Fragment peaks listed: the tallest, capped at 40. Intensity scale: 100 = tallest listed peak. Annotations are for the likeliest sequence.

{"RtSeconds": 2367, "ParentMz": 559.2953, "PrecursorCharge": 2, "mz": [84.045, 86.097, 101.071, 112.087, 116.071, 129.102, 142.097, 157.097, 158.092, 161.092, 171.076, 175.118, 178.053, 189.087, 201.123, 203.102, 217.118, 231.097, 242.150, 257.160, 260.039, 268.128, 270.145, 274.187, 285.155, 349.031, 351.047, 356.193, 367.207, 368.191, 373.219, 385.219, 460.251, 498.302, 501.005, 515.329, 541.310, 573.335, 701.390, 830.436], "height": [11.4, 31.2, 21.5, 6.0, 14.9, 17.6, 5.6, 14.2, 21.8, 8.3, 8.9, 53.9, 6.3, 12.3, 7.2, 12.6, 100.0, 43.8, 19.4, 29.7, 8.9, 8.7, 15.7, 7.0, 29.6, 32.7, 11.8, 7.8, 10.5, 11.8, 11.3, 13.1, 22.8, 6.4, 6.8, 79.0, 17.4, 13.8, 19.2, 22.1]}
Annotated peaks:
* 84.045 = imm(E-H2O)
* 86.097 = imm(L/I)
* 101.071 = imm(Q)
* 112.087 = imm(R-NH3)
* 158.092 = y1-NH3
* 161.092 = a2
* 171.076 = b2-H2O
* 175.118 = y1
* 189.087 = b2
* 270.145 = b3-H2O
* 356.193 = y3-NH3
* 373.219 = y3
* 460.251 = y4
* 573.335 = y5
* 701.390 = y6
* 830.436 = y7
Putative peptide: STVEQLSPTR (99%)
Modified residues: none
Monoisotopic mass: 1116.5775 Da
Matched intensity: 36%
From protein: Trigger factor (tig, A0R199)
Organism: Mycolicibacterium smegmatis
Observed mass: 1116.576 Da
Order taken from the database: S1-T2, P8-T9

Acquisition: The sample was prepared from Mycolicibacterium smegmatis MC2 155. Recorded for this sample: strain: MC2155; treatment: anti-FLAG co-immunoprecipitation. Cleaved with trypsin. The mass spectrometer was Q Exactive.